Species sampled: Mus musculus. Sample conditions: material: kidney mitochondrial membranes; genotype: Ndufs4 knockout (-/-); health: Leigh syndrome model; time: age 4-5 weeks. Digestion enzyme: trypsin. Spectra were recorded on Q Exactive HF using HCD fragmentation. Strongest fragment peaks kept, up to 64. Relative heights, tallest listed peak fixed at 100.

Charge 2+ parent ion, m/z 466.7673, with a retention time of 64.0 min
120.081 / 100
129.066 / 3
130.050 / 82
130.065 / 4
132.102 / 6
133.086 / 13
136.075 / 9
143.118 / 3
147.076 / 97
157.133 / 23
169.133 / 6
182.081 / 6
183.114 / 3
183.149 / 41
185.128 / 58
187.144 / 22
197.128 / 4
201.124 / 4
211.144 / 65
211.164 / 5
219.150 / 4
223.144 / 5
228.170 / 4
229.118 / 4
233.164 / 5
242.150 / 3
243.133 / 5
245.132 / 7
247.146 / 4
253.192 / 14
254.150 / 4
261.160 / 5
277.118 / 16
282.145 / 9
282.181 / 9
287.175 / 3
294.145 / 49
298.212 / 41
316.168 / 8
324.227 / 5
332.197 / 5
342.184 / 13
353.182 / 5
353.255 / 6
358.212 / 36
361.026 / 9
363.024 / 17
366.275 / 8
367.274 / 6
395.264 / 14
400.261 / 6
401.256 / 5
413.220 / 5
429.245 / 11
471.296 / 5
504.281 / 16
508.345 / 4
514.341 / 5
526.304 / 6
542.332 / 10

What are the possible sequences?
IALMPLFQ
Confidence: 0.99

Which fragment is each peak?
120.081 imm. F; 147.076 y1; 130.050 y1-NH3; 211.144 int. PL; 185.128 b2; 294.145 y2; 183.149 int. PL-CO; 298.212 b3; 358.212 int. PLF; 157.133 a2; 277.118 y2-NH3; 504.281 y4; 342.184 int. LMP; 316.168 int. ALM; 245.132 int. LM; 526.304 b5; 233.164 int. LF-CO; 261.160 int. LF; 413.220 int. ALMP; 129.066 y1-H2O

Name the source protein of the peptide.
NADH dehydrogenase [ubiquinone] 1 alpha subcomplex subunit 13 (Ndufa13, Q9ERS2), residues 69 to 76.

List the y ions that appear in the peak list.
y1, y2 and y4.